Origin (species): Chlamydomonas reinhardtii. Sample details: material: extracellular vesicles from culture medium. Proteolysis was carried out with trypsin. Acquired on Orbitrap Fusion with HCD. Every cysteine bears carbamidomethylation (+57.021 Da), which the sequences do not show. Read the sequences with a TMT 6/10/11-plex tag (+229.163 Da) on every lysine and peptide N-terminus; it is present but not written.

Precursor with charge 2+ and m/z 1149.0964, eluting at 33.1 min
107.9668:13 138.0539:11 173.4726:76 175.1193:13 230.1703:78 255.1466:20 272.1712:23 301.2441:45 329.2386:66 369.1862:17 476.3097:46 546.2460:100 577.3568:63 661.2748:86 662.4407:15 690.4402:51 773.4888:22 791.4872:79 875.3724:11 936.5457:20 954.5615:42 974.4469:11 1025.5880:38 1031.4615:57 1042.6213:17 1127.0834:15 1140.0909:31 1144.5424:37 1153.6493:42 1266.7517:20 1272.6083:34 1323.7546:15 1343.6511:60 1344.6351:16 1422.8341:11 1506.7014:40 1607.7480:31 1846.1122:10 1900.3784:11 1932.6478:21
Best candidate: VFTLTYAQLGVVDDCNPR (prob. 99%)
Mods: only the fixed ones
Molecular formula: C99[13C]4H162N25[15N]O31S
Mass error: +2.5 ppm
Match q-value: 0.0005
Peaks accounted for: 175.1193 y1; 230.1703 intact tag; 255.1466 y2-NH3; 272.1712 y2; 301.2441 a1; 329.2386 b1; 369.1862 y3-NH3; 476.3097 b2; 546.2460 y4; 577.3568 b3; 661.2748 y5; 690.4402 b4; 773.4888 b5-H2O; 791.4872 b5; 875.3724 y7; 936.5457 b6-H2O; 954.5615 b6; 974.4469 y8; 1025.5880 b7; 1031.4615 y9; 1140.0909 precursor-H2O++; 1144.5424 y10; 1153.6493 b8; 1266.7517 b9; 1272.6083 y11; 1323.7546 b10; 1343.6511 y12; 1422.8341 b11; 1506.7014 y13; 1607.7480 y14